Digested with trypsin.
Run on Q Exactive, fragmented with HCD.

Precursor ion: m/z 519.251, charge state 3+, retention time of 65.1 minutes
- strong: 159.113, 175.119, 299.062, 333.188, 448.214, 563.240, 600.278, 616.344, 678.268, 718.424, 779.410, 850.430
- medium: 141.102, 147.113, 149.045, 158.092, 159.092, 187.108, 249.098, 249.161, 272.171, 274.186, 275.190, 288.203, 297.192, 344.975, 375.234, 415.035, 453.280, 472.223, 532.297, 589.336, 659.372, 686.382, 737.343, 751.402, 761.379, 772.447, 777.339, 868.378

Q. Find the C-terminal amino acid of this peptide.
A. Arginine [R].

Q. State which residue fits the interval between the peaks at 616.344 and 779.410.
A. Observed difference: 163.066. Matching residue: tyrosine (Y). Residue mass: 163.063.

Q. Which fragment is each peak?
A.
y1 175.119
y3 333.188
y4 448.214
y5 563.240
y6 678.268
y7 777.339
b5 453.280
b6 616.344
b7 779.410
y1-NH3 158.092

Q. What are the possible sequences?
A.
1. KGPGLYYVDDN[Deamidated]GTR, 0.99

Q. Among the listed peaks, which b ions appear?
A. b5, b6 and b7.

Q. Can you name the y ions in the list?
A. y1, y3, y4, y5, y6 and y7.

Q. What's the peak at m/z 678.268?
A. At m/z 678.268 the ion is y6, which denotes the last 6 residues (DDNGTR), charge 1+.